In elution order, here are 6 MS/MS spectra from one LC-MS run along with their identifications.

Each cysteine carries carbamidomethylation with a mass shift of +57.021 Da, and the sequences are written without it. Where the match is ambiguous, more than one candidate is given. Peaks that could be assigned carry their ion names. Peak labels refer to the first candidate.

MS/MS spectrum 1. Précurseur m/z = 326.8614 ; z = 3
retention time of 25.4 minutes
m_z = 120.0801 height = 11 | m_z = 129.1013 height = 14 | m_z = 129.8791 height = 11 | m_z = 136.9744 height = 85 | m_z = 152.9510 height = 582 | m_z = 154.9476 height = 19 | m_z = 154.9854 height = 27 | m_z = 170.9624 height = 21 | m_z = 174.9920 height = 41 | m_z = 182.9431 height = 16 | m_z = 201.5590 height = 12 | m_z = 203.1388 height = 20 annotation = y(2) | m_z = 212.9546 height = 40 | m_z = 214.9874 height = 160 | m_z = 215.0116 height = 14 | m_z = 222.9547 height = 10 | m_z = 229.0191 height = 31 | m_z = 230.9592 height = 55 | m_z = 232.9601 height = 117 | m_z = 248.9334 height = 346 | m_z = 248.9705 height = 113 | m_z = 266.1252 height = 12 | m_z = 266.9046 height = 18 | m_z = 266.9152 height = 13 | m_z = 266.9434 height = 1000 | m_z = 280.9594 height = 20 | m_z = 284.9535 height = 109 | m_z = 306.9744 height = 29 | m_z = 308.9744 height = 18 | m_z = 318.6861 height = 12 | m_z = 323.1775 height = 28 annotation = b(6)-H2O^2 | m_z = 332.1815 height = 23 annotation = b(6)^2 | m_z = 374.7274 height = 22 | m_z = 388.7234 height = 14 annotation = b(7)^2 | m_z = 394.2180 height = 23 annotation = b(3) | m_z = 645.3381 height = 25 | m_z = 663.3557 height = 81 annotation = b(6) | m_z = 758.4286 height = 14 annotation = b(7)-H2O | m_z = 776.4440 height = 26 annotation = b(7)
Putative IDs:
  KHQPTAIIA (0.90)

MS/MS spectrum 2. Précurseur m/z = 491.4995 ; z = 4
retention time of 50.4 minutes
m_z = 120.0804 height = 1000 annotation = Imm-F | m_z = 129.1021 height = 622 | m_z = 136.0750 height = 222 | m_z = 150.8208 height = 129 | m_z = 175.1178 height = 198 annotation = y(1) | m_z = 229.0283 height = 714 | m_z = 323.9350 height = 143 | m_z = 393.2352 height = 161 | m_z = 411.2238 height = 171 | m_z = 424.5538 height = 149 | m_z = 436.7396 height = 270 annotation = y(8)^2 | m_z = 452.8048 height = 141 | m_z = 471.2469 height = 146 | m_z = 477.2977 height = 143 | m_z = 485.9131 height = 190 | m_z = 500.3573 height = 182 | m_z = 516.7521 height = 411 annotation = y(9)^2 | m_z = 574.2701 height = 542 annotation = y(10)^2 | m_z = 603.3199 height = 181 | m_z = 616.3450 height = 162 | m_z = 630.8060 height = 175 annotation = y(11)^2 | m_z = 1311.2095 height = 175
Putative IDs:
  KEIQGFLDCAARAQEAR (0.90)

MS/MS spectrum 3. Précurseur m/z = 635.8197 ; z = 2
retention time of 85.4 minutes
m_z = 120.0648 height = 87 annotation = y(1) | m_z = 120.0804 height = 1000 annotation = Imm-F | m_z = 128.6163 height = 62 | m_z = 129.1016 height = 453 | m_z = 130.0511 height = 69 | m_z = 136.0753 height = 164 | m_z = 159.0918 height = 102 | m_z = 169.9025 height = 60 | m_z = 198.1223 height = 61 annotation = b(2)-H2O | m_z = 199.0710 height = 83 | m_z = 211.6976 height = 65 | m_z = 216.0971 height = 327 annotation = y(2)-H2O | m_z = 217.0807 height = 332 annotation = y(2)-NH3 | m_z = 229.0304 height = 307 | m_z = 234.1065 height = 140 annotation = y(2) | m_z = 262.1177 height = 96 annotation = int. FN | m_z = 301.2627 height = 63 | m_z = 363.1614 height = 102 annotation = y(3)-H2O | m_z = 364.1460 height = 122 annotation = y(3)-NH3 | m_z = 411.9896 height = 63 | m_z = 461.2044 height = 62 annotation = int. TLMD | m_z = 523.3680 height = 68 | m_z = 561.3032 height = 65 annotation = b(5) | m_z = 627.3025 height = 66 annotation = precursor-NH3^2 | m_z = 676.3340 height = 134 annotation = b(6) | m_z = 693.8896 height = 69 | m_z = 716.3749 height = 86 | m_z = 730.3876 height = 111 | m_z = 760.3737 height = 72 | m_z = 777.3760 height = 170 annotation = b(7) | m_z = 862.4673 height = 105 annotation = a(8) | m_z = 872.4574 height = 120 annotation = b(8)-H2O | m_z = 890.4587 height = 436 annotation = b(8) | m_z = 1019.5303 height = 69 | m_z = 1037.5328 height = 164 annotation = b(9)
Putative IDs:
  KSTLMDTLFNT (0.99)

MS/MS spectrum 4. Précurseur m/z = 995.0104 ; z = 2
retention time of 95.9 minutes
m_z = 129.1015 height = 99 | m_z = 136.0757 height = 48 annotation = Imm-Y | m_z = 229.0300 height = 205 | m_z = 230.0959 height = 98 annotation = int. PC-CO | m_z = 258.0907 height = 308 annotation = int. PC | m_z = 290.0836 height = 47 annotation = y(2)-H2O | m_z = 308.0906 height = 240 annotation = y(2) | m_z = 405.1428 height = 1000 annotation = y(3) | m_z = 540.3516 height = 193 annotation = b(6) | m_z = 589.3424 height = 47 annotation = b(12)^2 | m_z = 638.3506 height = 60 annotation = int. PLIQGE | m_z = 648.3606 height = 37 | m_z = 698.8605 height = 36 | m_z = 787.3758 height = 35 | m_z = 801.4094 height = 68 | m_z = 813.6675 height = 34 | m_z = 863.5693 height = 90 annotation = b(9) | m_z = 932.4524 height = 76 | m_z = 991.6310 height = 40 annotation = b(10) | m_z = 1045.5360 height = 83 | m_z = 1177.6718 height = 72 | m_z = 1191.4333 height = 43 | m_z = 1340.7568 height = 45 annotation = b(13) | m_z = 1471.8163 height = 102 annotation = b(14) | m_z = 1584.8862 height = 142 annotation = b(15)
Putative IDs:
  KAIGAVPLIQGEYMIPCE (0.90)

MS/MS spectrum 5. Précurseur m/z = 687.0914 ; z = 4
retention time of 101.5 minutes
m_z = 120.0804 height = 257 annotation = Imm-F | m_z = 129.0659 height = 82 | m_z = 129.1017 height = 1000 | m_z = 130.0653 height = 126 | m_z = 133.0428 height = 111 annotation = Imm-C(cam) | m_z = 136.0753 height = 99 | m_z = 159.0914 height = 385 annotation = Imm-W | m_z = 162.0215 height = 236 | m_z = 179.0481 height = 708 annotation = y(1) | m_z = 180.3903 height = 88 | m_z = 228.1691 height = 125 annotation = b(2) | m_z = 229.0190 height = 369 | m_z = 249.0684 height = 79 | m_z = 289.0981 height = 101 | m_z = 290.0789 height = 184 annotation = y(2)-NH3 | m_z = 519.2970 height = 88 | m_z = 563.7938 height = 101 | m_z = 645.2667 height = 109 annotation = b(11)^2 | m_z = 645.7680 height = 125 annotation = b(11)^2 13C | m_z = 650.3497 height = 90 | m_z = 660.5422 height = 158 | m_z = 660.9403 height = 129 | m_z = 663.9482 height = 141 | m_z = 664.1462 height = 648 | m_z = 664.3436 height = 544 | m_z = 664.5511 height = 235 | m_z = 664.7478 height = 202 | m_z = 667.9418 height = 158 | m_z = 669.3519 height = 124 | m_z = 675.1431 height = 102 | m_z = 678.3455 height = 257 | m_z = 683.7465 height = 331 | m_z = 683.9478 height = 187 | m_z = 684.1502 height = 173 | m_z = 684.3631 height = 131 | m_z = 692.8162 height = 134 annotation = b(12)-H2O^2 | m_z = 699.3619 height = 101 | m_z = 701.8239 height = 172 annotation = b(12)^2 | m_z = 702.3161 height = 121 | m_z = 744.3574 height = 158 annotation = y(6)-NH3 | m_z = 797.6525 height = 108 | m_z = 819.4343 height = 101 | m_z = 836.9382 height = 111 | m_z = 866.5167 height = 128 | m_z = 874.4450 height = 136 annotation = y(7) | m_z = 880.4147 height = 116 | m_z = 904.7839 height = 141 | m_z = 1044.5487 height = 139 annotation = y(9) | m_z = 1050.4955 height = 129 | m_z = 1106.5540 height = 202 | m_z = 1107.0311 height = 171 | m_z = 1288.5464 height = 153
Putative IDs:
  KVPTFCDHCGSLLWGLLRQGLQC (0.90)

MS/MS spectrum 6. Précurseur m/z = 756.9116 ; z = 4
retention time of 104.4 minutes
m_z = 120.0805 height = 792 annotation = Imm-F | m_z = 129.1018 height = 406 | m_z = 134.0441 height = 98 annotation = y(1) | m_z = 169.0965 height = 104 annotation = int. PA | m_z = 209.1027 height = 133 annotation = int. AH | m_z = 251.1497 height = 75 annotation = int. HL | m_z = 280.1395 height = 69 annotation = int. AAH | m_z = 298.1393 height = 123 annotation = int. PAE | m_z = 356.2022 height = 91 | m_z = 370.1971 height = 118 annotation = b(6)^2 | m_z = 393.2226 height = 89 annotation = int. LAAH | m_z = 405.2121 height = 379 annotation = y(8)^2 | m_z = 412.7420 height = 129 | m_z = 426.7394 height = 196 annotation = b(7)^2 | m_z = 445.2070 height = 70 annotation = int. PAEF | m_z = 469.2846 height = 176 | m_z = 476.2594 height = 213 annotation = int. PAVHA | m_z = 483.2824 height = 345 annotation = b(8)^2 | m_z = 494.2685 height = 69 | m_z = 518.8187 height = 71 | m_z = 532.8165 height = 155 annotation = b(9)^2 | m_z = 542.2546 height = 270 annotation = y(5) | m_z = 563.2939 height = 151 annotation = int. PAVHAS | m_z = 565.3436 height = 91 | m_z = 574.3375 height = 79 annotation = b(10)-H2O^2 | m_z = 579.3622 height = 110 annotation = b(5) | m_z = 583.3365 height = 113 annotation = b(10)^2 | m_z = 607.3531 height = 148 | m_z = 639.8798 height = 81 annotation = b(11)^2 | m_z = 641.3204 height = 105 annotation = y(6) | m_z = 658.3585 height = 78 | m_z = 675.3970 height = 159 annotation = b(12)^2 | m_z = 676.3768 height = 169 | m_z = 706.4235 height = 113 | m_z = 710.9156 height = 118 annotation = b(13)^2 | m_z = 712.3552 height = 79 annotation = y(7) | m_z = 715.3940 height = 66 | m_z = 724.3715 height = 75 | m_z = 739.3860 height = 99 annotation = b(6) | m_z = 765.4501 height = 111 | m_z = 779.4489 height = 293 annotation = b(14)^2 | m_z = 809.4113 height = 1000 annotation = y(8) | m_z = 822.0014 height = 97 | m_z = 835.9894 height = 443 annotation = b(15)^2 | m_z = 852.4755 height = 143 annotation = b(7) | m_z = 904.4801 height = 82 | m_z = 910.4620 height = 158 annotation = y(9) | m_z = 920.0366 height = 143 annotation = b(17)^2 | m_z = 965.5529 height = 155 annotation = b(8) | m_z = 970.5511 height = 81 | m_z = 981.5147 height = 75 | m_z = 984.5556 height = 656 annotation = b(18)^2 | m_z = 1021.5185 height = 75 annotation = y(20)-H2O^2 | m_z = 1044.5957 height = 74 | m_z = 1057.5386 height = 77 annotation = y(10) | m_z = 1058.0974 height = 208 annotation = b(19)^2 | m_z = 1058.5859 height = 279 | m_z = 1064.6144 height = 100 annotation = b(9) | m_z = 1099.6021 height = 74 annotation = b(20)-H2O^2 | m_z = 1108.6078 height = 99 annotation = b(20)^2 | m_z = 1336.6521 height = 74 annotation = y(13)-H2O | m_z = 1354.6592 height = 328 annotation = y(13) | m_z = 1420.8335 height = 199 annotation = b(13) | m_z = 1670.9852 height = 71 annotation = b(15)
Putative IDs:
  KLLSHCLLVTLAAHLPAEFTPAVHASLD (0.99)

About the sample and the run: The origin of the sample is Homo sapiens. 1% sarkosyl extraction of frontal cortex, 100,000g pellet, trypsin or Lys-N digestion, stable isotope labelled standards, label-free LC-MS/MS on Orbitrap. Digestion of the proteins employed Lys-N. The spectra come from Orbitrap Eclipse, and fragmentation was by HCD.